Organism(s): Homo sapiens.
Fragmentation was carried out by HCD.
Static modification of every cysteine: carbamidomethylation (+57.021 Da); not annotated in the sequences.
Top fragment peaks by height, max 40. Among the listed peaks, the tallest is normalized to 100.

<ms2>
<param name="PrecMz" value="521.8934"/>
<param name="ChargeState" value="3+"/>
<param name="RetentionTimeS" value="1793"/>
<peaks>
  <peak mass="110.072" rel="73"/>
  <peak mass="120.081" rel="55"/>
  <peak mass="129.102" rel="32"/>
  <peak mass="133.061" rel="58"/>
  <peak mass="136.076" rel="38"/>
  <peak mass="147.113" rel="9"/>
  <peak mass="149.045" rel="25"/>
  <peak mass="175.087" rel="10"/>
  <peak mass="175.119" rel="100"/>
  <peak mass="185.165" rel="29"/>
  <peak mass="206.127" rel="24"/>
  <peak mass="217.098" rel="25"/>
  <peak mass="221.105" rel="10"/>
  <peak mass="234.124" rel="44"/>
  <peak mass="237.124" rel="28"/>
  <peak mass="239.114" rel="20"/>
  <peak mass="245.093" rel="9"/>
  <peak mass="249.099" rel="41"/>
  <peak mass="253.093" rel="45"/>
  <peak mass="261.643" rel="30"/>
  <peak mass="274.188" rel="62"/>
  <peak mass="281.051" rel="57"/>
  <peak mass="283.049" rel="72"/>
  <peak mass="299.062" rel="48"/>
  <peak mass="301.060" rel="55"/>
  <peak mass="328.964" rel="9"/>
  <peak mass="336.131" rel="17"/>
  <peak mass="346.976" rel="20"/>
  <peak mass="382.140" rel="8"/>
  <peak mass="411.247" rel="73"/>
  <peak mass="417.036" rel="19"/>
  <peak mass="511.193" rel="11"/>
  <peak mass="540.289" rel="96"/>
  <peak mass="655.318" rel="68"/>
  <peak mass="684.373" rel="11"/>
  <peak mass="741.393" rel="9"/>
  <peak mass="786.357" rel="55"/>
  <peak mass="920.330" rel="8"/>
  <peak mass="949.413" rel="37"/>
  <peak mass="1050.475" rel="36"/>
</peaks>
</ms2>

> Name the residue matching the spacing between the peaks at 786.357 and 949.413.
gap=163.056; residue=tyrosine (Y); residue mass=163.063

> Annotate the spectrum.
- imm H, 110.072
- imm F, 120.081
- imm Y, 136.076
- y1, 175.119
- y3^2, 206.127
- internal HT-18, 221.105
- a2, 234.124
- internal HT, 239.114
- b2-17, 245.093
- internal DH, 253.093
- y4-18^2, 261.643
- y2, 274.188
- y3, 411.247
- y4, 540.289
- y5, 655.318
- y6, 786.357
- y7, 949.413
- y8, 1050.475

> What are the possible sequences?
NFDHTYMDEHVR
Confidence: very strong